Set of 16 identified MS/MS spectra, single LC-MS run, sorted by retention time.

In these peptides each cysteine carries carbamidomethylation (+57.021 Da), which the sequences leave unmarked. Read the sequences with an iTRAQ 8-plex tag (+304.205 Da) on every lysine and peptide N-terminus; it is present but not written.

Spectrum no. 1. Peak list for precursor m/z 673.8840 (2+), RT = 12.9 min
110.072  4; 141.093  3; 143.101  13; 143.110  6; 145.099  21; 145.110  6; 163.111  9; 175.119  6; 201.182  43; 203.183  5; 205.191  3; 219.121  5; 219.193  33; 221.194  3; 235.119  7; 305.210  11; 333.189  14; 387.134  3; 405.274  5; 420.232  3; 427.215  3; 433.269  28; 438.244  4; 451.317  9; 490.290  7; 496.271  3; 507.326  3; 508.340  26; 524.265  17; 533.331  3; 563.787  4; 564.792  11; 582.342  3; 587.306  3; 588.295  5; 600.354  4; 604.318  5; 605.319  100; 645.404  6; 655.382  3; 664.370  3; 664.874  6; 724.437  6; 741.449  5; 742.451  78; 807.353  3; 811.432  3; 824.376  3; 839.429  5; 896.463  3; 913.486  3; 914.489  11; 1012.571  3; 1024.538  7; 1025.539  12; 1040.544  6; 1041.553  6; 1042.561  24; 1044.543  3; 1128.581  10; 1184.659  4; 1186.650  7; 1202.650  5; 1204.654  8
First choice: QGDPHGK
Posterior probability: 99%
Alternatives: none close
Precursor mass error: -2.2 ppm; Precursor neutral mass: 1345.753 Da
Peak labels: 451.317 is y1; 508.340 is y2; 645.404 is y3; 742.451 is y4; 914.489 is y6; 433.269 is b1; 490.290 is b2; 605.319 is b3; 839.429 is b5; 896.463 is b6; 724.437 is y4-18; 420.232 is y5-18^2; 587.306 is b3-18; 588.295 is b3-17; 405.274 is a1; 811.432 is a5; 664.874 is precursor-18^2; 235.119 is internal-PH; 110.072 is imm H; 305.210 is cleaved tag

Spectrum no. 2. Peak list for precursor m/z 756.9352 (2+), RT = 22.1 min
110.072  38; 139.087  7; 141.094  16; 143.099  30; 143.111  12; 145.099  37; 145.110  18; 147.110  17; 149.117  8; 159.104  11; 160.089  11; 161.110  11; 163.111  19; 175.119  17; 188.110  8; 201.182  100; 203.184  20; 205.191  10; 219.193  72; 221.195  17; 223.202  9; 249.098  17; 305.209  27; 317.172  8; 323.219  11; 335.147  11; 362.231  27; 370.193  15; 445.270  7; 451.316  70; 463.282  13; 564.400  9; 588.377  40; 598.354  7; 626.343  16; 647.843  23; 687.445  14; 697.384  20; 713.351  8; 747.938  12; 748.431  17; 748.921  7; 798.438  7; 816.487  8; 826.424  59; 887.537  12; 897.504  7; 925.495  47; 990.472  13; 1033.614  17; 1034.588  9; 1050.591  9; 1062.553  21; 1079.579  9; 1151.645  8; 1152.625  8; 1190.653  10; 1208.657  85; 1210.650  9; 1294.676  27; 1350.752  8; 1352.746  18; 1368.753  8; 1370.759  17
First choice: GTYAEVHK
Posterior probability: 99%
Alternatives: none close
Precursor mass error: +0.1 ppm; Precursor neutral mass: 1511.856 Da
Peak labels: 451.316 is y1; 588.377 is y2; 687.445 is y3; 816.487 is y4; 887.537 is y5; 1050.591 is y6; 1151.645 is y7; 362.231 is b1; 463.282 is b2; 626.343 is b3; 697.384 is b4; 826.424 is b5; 925.495 is b6; 1062.553 is b7; 445.270 is b2-18; 598.354 is a3; 897.504 is a6; 747.938 is precursor-18^2; 748.431 is precursor-17^2; 110.072 is imm H

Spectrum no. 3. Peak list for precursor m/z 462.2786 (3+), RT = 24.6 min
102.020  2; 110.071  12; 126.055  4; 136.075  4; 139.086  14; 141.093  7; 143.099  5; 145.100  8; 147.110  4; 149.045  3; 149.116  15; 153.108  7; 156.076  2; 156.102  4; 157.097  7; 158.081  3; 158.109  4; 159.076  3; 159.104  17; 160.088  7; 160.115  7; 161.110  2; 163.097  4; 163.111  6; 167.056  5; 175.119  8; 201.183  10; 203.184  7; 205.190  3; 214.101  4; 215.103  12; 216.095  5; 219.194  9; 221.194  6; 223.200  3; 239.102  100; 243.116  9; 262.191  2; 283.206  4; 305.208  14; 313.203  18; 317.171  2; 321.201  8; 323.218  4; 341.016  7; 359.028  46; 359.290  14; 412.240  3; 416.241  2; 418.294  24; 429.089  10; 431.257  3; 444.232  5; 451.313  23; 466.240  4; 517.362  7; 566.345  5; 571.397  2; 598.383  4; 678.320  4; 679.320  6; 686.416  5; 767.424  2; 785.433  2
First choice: IVTGGSDK
Posterior probability: 90%
Alternatives: none close
Precursor mass error: -3.1 ppm; Precursor neutral mass: 1383.814 Da
Peak labels: 451.313 is y1; 566.345 is y2; 767.424 is y5; 418.294 is b1; 517.362 is b2

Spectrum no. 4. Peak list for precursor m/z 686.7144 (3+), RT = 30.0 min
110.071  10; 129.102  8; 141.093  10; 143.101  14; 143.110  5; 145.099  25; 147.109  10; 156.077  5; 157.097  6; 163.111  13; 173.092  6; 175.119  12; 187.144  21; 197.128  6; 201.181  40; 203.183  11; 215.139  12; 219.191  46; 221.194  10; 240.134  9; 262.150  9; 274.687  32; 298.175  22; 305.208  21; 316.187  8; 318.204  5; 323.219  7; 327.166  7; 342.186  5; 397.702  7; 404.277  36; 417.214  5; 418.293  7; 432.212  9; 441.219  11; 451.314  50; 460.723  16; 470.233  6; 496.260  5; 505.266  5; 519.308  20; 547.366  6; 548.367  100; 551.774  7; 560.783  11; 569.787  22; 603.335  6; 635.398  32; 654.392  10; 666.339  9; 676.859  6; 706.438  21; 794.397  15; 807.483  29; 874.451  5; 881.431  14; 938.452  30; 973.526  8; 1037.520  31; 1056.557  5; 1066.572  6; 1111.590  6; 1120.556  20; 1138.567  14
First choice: VDM[Oxidation]QSGVTITASPK
Posterior probability: 99%
Alternatives: none close
Precursor mass error: -3.6 ppm; Precursor neutral mass: 2057.121 Da
Peak labels: 451.314 is y1; 548.367 is y2; 274.687 is y2^2; 635.398 is y3; 318.204 is y3^2; 706.438 is y4; 807.483 is y5; 404.277 is b1; 519.308 is b2; 666.339 is b3; 794.397 is b4; 881.431 is b5; 938.452 is b6; 1037.520 is b7; 1138.567 is b8; 874.451 is b6-64; 973.526 is b7-64; 1120.556 is b8-18; 129.102 is internal-GV-28; 157.097 is internal-GV; 173.092 is internal-TA; 187.144 is internal-TI-28; 197.128 is internal-TI-18; 215.139 is internal-TI; 298.175 is internal-TIT-18; 316.187 is internal-TIT; 305.208 is cleaved tag

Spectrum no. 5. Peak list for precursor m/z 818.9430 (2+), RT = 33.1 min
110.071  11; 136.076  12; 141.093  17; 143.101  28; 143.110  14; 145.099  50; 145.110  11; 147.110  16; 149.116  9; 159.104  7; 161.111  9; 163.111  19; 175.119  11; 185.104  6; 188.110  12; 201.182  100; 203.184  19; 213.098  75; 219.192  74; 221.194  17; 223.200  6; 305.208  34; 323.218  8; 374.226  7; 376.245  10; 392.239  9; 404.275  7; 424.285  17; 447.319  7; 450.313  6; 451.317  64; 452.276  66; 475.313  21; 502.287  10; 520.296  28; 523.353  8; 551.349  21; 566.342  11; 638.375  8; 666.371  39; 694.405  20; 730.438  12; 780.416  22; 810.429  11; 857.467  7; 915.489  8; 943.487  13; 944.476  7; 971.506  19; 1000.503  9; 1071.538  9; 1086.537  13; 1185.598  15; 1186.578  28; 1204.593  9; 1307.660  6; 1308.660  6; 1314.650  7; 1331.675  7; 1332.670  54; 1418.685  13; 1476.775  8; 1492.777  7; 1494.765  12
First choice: FVDNYGADK
Posterior probability: 99%
Alternatives: none close
Precursor mass error: -0.2 ppm; Precursor neutral mass: 1635.871 Da
Peak labels: 451.317 is y1; 566.342 is y2; 694.405 is y4; 857.467 is y5; 971.506 is y6; 1086.537 is y7; 1185.598 is y8; 452.276 is b1; 551.349 is b2; 666.371 is b3; 780.416 is b4; 943.487 is b5; 1000.503 is b6; 1071.538 is b7; 1186.578 is b8; 424.285 is a1; 523.353 is a2; 638.375 is a3; 915.489 is a5; 810.429 is precursor-17^2; 136.076 is imm Y

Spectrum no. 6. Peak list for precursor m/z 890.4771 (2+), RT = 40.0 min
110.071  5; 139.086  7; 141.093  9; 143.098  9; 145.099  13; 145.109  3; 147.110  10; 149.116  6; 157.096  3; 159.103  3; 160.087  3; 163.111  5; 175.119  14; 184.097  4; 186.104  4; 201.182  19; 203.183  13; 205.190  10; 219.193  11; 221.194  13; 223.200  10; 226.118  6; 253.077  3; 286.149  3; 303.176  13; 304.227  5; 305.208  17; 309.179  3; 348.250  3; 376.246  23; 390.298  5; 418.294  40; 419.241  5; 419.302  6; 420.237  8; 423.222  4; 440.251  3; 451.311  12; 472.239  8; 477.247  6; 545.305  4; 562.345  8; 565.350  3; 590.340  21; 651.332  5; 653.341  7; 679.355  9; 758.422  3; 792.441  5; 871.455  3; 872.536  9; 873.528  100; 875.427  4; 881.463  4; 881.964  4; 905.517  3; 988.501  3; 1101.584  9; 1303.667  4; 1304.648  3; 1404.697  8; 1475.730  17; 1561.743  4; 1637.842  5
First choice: ATSDLLNSELEQR
Posterior probability: 99%
Alternatives: none close
Precursor mass error: +4.5 ppm; Precursor neutral mass: 1778.940 Da
Peak labels: 175.119 is y1; 303.176 is y2; 545.305 is y4; 875.427 is y7; 988.501 is y8; 1101.584 is y9; 1303.667 is y11; 1404.697 is y12; 376.246 is b1; 679.355 is b4; 792.441 is b5; 905.517 is b6; 286.149 is y2-17; 348.250 is a1; 881.463 is precursor-18^2; 881.964 is precursor-17^2

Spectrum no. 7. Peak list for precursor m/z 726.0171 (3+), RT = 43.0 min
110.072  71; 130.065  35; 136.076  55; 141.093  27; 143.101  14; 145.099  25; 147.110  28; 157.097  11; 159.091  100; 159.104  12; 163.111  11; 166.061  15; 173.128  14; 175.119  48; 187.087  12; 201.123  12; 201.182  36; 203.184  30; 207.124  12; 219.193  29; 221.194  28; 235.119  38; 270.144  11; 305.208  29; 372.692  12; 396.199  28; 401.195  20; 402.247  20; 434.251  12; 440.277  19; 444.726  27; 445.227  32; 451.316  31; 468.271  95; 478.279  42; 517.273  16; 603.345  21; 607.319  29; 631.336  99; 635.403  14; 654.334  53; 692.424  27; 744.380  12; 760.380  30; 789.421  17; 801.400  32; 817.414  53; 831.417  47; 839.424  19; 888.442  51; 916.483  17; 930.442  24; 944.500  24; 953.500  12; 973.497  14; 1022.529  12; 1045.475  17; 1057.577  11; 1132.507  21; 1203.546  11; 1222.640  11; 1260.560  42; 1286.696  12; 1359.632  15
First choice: YYWVGASDEGHEGVFR
Posterior probability: 99%
Alternatives: none close
Precursor mass error: -1.5 ppm; Precursor neutral mass: 2175.029 Da
Peak labels: 175.119 is y1; 478.279 is y4; 607.319 is y5; 744.380 is y6; 372.692 is y6^2; 801.400 is y7; 930.442 is y8; 1045.475 is y9; 1132.507 is y10; 1203.546 is y11; 1260.560 is y12; 1359.632 is y13; 468.271 is b1; 631.336 is b2; 817.414 is b3; 916.483 is b4; 973.497 is b5; 440.277 is a1; 603.345 is a2; 789.421 is a3; 157.097 is internal-VG; 110.072 is imm H; 136.076 is imm Y; 159.091 is imm W
Likely also present: YYEAILLDPHHDNIR (3+), giving 402.247 is y3; 517.273 is y4; 654.334 is y5; 760.380 is b3; 831.417 is b4; 888.442 is y7; 944.500 is b5

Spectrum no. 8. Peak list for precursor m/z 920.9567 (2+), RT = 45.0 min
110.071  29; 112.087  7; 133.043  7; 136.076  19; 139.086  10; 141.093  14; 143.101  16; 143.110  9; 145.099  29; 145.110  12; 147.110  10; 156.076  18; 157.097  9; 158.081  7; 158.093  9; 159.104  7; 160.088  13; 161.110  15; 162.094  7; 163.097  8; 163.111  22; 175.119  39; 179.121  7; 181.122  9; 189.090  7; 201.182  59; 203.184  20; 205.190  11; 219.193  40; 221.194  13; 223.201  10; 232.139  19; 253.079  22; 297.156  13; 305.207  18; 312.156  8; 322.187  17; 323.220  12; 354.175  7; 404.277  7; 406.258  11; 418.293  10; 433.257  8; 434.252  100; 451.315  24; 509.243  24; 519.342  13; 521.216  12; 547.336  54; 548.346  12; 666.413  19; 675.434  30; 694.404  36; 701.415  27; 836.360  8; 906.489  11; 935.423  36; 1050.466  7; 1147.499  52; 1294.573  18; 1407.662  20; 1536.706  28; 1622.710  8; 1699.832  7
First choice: ELFPDVVSECEGR
Posterior probability: 99%
Alternatives: none close
Precursor mass error: +0.5 ppm; Precursor neutral mass: 1839.899 Da
Peak labels: 175.119 is y1; 232.139 is y2; 521.216 is y4; 836.360 is y7; 935.423 is y8; 1050.466 is y9; 1147.499 is y10; 1294.573 is y11; 1407.662 is y12; 434.252 is b1; 547.336 is b2; 694.404 is b3; 906.489 is b5; 158.093 is y1-17; 406.258 is a1; 519.342 is a2; 666.413 is a3; 312.156 is internal-PDV; 112.087 is imm R-17; 133.043 is imm C(cam)

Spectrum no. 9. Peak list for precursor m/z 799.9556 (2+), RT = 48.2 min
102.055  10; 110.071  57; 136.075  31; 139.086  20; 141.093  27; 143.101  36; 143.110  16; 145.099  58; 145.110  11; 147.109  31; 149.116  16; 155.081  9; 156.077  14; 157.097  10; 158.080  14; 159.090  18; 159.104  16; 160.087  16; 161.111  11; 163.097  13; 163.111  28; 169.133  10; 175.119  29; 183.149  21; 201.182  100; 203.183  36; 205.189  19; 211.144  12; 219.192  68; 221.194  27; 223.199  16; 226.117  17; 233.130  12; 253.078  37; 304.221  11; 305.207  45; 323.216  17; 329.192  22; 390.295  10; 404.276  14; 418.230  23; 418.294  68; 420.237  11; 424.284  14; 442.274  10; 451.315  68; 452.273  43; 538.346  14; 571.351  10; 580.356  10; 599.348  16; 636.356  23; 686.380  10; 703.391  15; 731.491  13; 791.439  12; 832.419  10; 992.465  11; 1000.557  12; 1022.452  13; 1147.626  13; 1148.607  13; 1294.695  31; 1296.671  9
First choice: FFSYGLEK
Posterior probability: 98%
Alternatives: none close
Precursor mass error: +0.1 ppm; Precursor neutral mass: 1597.897 Da
Peak labels: 451.315 is y1; 580.356 is y2; 1000.557 is y6; 1147.626 is y7; 452.273 is b1; 599.348 is b2; 686.380 is b3; 424.284 is a1; 571.351 is a2; 791.439 is precursor-17^2; 102.055 is imm E; 136.075 is imm Y

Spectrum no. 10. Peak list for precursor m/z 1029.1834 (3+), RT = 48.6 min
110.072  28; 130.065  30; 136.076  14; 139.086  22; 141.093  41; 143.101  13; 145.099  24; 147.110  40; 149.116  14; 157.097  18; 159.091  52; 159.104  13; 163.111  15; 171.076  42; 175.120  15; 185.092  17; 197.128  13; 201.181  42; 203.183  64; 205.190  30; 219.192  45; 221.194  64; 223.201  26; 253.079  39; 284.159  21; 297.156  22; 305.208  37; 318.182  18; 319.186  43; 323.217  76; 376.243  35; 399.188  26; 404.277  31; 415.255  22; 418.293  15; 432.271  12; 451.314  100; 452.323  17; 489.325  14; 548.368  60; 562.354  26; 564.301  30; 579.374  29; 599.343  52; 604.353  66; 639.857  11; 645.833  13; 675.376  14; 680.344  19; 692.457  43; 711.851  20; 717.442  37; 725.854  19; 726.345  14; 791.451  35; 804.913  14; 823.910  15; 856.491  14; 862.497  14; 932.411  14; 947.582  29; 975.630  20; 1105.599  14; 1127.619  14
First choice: VLSHDVGDYCITNMAGWAENPK
Posterior probability: 90%
Alternatives: none close
Precursor mass error: +0.8 ppm; Precursor neutral mass: 3084.528 Da
Peak labels: 451.314 is y1; 548.368 is y2; 791.451 is y4; 862.497 is y5; 1105.599 is y7; 404.277 is b1; 856.491 is b5; 1127.619 is b8; 564.301 is b8^2; 645.833 is b9^2; 725.854 is b10^2; 823.910 is b12-18^2; 110.072 is imm H; 136.076 is imm Y; 159.091 is imm W

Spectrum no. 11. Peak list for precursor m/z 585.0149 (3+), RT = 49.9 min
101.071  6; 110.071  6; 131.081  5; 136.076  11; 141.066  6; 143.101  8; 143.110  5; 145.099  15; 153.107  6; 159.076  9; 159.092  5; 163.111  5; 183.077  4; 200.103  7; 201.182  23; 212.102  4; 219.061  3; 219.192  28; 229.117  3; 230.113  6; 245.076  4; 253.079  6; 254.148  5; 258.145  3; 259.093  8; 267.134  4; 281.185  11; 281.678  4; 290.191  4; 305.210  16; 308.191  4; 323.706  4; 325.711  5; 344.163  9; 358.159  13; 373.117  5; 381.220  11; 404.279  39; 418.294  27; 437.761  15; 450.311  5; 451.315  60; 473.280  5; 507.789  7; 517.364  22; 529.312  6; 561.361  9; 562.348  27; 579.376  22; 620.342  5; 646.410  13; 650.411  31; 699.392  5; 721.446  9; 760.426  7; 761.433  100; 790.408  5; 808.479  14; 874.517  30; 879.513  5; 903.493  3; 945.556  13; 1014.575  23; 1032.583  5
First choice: VLEDLASAAQK
Posterior probability: 99%
Alternatives: none close
Precursor mass error: -0.8 ppm; Precursor neutral mass: 1752.023 Da
Peak labels: 451.315 is y1; 579.376 is y2; 290.191 is y2^2; 650.411 is y3; 325.711 is y3^2; 721.446 is y4; 808.479 is y5; 879.513 is y6; 404.279 is b1; 517.364 is b2; 646.410 is b3; 761.433 is b4; 874.517 is b5; 945.556 is b6; 1032.583 is b7; 561.361 is y2-18; 562.348 is y2-17; 281.678 is y2-17^2; 1014.575 is b7-18; 131.081 is internal-AS-28; 141.066 is internal-AS-18; 159.076 is internal-AS; 200.103 is internal-AQ; 212.102 is internal-ASA-18; 229.117 is internal-DL; 230.113 is internal-ASA; 245.076 is internal-ED; 358.159 is internal-LED; 101.071 is imm Q; 305.210 is cleaved tag

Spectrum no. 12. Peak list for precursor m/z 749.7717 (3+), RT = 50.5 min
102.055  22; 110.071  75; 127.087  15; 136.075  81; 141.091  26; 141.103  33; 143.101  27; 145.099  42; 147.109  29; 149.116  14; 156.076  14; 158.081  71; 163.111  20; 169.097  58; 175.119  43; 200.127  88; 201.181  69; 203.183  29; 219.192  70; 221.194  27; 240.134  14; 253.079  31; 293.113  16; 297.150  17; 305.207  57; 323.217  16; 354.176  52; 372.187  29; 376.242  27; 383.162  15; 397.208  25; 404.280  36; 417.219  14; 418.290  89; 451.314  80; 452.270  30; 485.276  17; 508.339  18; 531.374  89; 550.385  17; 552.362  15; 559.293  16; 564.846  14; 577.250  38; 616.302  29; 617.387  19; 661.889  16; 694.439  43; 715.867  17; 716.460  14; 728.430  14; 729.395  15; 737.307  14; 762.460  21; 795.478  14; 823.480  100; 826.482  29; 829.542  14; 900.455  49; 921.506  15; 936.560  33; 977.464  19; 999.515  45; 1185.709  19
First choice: AIQVILGDAHVM[Oxidation]EVK
Posterior probability: 90%
Alternatives: none close
Precursor mass error: +0.7 ppm; Precursor neutral mass: 2246.293 Da
Peak labels: 451.314 is y1; 550.385 is y2; 617.387 is b3; 716.460 is b4; 829.542 is b5; 1185.709 is b9; 661.889 is b10^2; 762.460 is y4-64; 102.055 is imm E; 110.071 is imm H

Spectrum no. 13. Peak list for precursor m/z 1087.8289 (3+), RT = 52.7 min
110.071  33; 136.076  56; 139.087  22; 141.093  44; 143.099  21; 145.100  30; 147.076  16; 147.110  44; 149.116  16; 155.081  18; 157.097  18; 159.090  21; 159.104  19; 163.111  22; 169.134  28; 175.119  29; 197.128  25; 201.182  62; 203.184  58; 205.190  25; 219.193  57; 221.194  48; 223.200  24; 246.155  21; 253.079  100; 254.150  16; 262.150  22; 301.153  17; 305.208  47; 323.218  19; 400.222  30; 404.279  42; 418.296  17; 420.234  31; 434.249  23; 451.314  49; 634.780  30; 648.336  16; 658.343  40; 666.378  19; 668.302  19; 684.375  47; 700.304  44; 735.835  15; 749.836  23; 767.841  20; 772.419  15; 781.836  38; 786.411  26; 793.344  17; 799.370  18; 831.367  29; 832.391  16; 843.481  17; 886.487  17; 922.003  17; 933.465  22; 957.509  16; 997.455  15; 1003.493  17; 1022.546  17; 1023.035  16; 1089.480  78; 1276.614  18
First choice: ESHPHDM[Oxidation]NMYVFIEDVTM[Oxidation]TSGIESR
Posterior probability: 85%
Alternatives: none of these, probability 15%
Precursor mass error: -2.5 ppm; Precursor neutral mass: 3260.465 Da
Peak labels: 175.119 is y1; 262.150 is y2; 648.336 is y6; 997.455 is y9; 434.249 is b1; 658.343 is b3; 634.780 is b8^2; 700.304 is b9^2; 781.836 is b10^2; 831.367 is b11^2; 933.465 is y9-64; 110.071 is imm H; 136.076 is imm Y

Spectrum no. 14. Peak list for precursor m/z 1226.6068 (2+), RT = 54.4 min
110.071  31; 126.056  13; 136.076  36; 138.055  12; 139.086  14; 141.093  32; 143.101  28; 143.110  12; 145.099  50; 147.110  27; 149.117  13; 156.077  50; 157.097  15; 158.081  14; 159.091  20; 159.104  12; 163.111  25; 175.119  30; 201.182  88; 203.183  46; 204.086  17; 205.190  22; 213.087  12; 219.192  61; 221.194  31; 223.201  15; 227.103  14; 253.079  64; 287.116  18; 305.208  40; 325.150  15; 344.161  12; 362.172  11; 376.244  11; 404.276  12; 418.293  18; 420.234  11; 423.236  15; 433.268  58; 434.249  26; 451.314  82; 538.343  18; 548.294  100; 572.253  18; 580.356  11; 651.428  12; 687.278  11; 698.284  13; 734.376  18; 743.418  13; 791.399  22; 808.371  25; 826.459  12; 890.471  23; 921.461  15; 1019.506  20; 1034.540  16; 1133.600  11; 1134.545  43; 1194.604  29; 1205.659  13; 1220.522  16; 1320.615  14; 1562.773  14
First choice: QDWGVEDWLEM[Oxidation]YEK
Posterior probability: 99%
Alternatives: none close
Precursor mass error: +4.6 ppm; Precursor neutral mass: 2451.199 Da
Peak labels: 451.314 is y1; 580.356 is y2; 743.418 is y3; 433.268 is b1; 548.294 is b2; 734.376 is b3; 791.399 is b4; 890.471 is b5; 1019.506 is b6; 1134.545 is b7; 1320.615 is b8; 1562.773 is b10; 826.459 is y4-64; 1194.604 is precursor-64^2; 136.076 is imm Y; 159.091 is imm W

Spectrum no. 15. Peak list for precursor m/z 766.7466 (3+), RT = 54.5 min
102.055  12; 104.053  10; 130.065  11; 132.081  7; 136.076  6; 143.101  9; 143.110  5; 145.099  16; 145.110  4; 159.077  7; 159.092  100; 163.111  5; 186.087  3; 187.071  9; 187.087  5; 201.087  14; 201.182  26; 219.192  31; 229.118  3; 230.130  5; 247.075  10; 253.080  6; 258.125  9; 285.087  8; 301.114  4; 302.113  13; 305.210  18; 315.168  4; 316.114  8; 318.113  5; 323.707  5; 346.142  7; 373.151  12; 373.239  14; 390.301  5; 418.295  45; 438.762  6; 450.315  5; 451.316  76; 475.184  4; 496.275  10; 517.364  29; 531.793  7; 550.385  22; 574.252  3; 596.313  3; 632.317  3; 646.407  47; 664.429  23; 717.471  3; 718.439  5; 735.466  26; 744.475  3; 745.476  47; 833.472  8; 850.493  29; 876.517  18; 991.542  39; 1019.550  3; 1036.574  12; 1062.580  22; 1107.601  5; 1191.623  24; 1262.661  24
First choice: IVEVMDAEAWDANVK
Posterior probability: 99%
Alternatives: none close
Precursor mass error: -0.3 ppm; Precursor neutral mass: 2297.218 Da
Peak labels: 451.316 is y1; 550.385 is y2; 664.429 is y3; 735.466 is y4; 850.493 is y5; 1036.574 is y6; 1107.601 is y7; 418.295 is b1; 517.364 is b2; 646.407 is b3; 745.476 is b4; 876.517 is b5; 991.542 is b6; 1062.580 is b7; 1191.623 is b8; 1262.661 is b9; 718.439 is y4-17; 833.472 is y5-17; 1019.550 is y6-17; 390.301 is a1; 159.077 is internal-DA-28; 186.087 is internal-AN; 187.071 is internal-DA; 201.087 is internal-AE; 229.118 is internal-VE; 230.130 is internal-AW-28; 247.075 is internal-MD; 258.125 is internal-AW; 301.114 is internal-DAN; 302.113 is internal-WD; 316.114 is internal-DAE; 318.113 is internal-MDA; 346.142 is internal-VMD; 373.151 is internal-AWD; 475.184 is internal-EVMD; 102.055 is imm E; 104.053 is imm M; 159.092 is imm W; 305.210 is cleaved tag

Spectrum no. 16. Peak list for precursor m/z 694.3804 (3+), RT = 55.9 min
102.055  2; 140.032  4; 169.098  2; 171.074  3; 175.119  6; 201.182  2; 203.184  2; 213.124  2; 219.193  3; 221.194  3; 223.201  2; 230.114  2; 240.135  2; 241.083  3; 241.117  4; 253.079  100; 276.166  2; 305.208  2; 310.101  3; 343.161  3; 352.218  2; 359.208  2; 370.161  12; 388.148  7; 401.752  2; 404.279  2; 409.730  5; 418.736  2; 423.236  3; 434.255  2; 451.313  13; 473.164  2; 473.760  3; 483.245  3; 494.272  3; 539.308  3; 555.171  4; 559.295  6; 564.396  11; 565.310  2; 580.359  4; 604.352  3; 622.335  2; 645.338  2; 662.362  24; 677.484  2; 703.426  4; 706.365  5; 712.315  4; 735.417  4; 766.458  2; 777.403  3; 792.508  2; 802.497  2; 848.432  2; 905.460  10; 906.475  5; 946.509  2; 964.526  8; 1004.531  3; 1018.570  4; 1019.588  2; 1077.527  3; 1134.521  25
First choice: ESTLTQLVGAAFGAAGQR
Posterior probability: 90%
Alternatives: none close
Precursor mass error: -1.2 ppm; Precursor neutral mass: 2080.119 Da
Peak labels: 175.119 is y1; 559.295 is y6; 706.365 is y7; 777.403 is y8; 848.432 is y9; 905.460 is y10; 1004.531 is y11; 434.255 is b1; 622.335 is b3; 735.417 is b4; 964.526 is b6; 946.509 is b6-18; 102.055 is imm E

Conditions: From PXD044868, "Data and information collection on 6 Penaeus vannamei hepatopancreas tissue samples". This sample is of Penaeus vannamei origin. Sample conditions: material: hepatopancreas; treatment: white spot syndrome virus infection; time: 12 h post infection. Proteins were cut into peptides with trypsin. The instrument was Q Exactive HF.